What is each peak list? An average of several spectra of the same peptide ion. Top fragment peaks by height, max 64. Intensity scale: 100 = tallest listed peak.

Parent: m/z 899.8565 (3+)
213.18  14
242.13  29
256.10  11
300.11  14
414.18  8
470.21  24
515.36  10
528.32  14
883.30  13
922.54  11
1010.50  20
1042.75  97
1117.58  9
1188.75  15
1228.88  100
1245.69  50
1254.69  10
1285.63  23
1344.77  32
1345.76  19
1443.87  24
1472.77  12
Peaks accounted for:
y11	1188.75
y12 +G	1245.69
y13 +V	1344.77
y14 +V	1443.87
y20++	1042.75
y24++	1228.88
b2 +LK	242.13
b4 +DG	414.18
b5 +T	515.36
b12	1254.69
y13 13C	1345.76
Top candidate: LKDGTVLEADIVVVGVGGRPLTTLFK
Reliability: strong
Elemental formula: C123H209N31O36; Calculated mass: 2696.5477 Da; Intensity explained: 70%; Bond coverage: 8 of 25; Order not shown by the fragments: L1-K2, D3-G4, L7-V12, V16-K26

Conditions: Organism of origin: Zea mays. Fragmentation = HCD. MS2 resolution: low (0.5 m/z tolerance).